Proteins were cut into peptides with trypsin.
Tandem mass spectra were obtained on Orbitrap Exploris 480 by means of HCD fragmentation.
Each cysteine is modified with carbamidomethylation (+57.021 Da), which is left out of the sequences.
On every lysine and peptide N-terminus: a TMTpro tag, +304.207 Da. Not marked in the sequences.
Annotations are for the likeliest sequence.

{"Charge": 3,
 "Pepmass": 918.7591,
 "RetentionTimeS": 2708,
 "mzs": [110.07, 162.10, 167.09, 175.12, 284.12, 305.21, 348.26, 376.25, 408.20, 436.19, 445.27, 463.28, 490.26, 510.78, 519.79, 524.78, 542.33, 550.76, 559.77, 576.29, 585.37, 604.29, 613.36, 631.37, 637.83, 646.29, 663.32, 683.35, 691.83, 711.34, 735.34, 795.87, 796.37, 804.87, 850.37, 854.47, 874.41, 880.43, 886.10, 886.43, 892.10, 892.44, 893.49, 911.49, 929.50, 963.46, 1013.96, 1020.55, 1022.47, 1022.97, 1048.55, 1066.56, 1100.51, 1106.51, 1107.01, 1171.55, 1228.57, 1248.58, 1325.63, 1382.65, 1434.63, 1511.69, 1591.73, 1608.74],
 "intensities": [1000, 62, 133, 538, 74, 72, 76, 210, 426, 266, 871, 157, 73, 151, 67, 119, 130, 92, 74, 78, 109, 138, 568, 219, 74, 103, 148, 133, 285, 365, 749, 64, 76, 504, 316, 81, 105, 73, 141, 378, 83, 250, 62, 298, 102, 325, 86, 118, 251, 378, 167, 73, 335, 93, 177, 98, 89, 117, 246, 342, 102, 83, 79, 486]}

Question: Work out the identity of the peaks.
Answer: 175.12 (y1 +R) | 490.26 (y4 +SLD) | 735.34 (y6 +MN) | 850.37 (y7 +D) | 963.46 (y8 +L) | 1100.51 (y9 +H) | 550.76 (y9++) | 1171.55 (y10 +A) | 1228.57 (y11 +G) | 1325.63 (y12 +P) | 663.32 (y12++) | 1382.65 (y13 +G) | 691.83 (y13++) | 1511.69 (y14 +E) | 1608.74 (y15 +P) | 804.87 (y15++) | 1022.47 (y20++) | 1106.51 (y22++ +PA) | 376.25 (b1 +A) | 711.34 (b4 +S(+79.97)PA) | 1591.73 (y15-NH3) | 795.87 (y15-H2O++) | 1013.96 (y20-NH3++) | 445.27 (b2-H3PO4) | 542.33 (b3-H3PO4) | 613.36 (b4-H3PO4) | 854.47 (b7-H3PO4) | 911.49 (b8-H3PO4) | 1048.55 (b9-H3PO4) | 524.78 (b9-H3PO4++) | 637.83 (b11-H3PO4++) | 348.26 (a1) | 683.35 (a4) | 886.10 (prec-H3PO4+++) | 284.12 (internal PEG) | 436.19 (internal PGSGH) | 110.07 (imm(H)) | 305.21 (tag ion) | 796.37 (y15-H2O++ M+1) | 886.43 (prec-H3PO4+++ M+1) | 1022.97 (y20++ M+1) | 1107.01 (y22++ M+1)

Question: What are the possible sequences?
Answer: AS(+79.97)PAPGSGHPEGPGAHLDMNSLDR
Conf.: high

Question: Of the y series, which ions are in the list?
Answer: y1, y4, y6, y7, y8, y9, y10, y11, y12, y13, y14, y15, y20 and y22.